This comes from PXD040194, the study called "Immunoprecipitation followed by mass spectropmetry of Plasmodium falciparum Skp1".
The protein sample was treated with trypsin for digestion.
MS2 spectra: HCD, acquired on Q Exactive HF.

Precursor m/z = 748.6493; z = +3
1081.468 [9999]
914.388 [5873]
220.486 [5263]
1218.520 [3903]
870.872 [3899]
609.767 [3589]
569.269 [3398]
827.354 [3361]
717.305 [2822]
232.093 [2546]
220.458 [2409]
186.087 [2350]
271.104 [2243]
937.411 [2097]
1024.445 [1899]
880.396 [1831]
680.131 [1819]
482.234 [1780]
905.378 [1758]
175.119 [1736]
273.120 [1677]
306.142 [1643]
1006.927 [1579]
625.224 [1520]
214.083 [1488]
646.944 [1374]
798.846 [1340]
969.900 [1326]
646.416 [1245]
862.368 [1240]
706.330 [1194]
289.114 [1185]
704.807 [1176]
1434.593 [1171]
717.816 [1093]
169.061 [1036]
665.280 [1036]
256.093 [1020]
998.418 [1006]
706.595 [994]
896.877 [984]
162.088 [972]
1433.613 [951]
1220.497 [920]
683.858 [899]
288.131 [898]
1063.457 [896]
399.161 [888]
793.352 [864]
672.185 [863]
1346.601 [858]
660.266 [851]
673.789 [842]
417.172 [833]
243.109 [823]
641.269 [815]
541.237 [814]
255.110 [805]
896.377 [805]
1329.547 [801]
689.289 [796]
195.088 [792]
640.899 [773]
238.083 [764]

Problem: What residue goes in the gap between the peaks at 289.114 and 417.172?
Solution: The observed gap, 128.058, agrees with the residue mass of glutamine (Q), 128.059.

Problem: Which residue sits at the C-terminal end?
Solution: It is arginine (R).

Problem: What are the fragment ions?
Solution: 175.119 is y_1, 186.087 is internal GQ, 195.088 is internal HG, 214.083 is b_3-18, 232.093 is b_3, 255.110 is internal SGQ-18, 271.104 is b_4-18, 273.120 is internal SGQ, 289.114 is b_4, 399.161 is b_5-18, 417.172 is b_5, 482.234 is y_4, 541.237 is y_11^2, 569.269 is y_5, 609.767 is y_12^2, 665.280 is y_13-17^2, 673.789 is y_13^2, 706.330 is y_6, 717.305 is y_14^2, 793.352 is y_7, 798.846 is y_15^2, 827.354 is y_16^2, 862.368 is y_8-18, 870.872 is y_17^2, 880.396 is y_8, 905.378 is y_18-18^2, 914.388 is y_18^2, 937.411 is y_9, 969.900 is y_19-17^2, 998.418 is y_20-17^2, 1006.927 is y_20^2, 1024.445 is y_10, 1063.457 is y_11-18, 1081.468 is y_11, 1218.520 is y_12, 1220.497 is b_13, 1329.547 is y_13-17, 1346.601 is y_13, 1433.613 is y_14

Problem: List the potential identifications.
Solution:
#1 SGSGQSSGYSQHGSGSSHSSGYR (0.99)

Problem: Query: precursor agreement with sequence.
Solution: +1.6 ppm, based on a calculated m/z of 748.6481.